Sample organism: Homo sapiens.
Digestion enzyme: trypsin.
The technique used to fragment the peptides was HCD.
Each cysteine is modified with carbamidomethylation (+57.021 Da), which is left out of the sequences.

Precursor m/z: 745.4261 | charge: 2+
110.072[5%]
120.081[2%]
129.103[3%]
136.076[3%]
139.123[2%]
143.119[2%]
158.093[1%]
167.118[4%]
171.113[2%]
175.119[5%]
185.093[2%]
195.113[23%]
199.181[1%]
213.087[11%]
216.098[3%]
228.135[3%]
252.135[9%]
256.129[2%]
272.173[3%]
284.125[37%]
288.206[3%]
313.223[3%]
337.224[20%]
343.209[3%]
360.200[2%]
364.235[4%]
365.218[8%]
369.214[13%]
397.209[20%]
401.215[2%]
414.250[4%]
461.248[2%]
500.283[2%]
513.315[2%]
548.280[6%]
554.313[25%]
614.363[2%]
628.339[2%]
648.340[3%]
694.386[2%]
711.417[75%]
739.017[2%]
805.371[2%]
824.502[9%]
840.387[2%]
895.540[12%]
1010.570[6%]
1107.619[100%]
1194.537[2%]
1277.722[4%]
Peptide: (+42.01)-LGGIPDALPTVAAPR, firm, 99%
Modifications: acetylation on the N-terminus | Formula: C67H112N18O20 | Precursor error: +5.1 ppm | Protein's organism: Homo sapiens | Precursor neutral mass: 1488.838 Da | Order taken from the database: L1-G2, G3-I4
Peaks accounted for: 1107.62 -> y11, 711.42 -> y7, 284.13 -> internal PDA, 554.31 -> y11^2, 195.11 -> b2-18, 397.21 -> internal IPDA, 369.21 -> internal PTVA, 895.54 -> y9, 213.09 -> internal PD, 824.50 -> y8, 252.14 -> b3-18, 365.22 -> b4-18, 1010.57 -> y10, 175.12 -> y1, 414.25 -> y4, 1277.72 -> y13, 228.14 -> internal GGI, 272.17 -> y2, 343.21 -> y3, 648.34 -> b7-18, 694.39 -> y7-17, 185.09 -> internal PD-28, 614.36 -> y6, 513.32 -> y5, 143.12 -> internal GI-28, 171.11 -> internal GI, 158.09 -> y1-17